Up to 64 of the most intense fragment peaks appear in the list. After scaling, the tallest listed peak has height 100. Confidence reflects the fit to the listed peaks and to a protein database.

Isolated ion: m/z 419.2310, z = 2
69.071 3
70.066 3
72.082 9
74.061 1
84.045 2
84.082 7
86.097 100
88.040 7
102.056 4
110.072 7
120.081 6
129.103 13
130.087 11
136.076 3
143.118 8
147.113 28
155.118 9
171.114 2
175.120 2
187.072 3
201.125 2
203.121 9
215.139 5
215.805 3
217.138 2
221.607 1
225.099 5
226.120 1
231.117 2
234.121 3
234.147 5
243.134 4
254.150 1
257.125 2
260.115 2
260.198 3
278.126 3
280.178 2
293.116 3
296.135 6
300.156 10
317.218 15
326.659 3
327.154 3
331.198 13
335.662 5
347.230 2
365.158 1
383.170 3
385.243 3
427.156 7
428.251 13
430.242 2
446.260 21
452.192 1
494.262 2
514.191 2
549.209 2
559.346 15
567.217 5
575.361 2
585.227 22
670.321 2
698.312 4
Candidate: VMLYPSK
Match probability: 0.95
Other candidates: n/a
PTMs: none
Intensity explained: 46%
Backbone bonds with an ion: 5 of 6
Taxon: Ectocarpus siliculosus
Precursor neutral mass: 836.447 Da
Fragment annotation: L/I immonium (86.097); y1 (147.113); y1-H2O (129.103); y3 (331.198); y1-NH3 (130.087); V immonium (72.082); a2 (203.121); K-NH3 immonium (84.082); y2 (234.147); P immonium (70.066); Y immonium (136.076); b2 (231.117); y4 (494.262)
Looks chimeric with: ASHSSDILEGIK, 3+, precursor 419.55. Ions: y2 (260.198); b3 (296.135); y3 (317.218); b4 (383.170); y4 (446.260); y5 (559.346); b6 (585.227); b7 (698.312)

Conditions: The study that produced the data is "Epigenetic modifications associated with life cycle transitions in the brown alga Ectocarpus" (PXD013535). The analysed material came from Ectocarpus siliculosus. Sample details: strain: Ec32; material: histones from isolated nuclei; extract: acid-extracted histones, SDS-PAGE gel band, protease digest. Digest: trypsin. Acquisition: HCD on Q Exactive HF-X.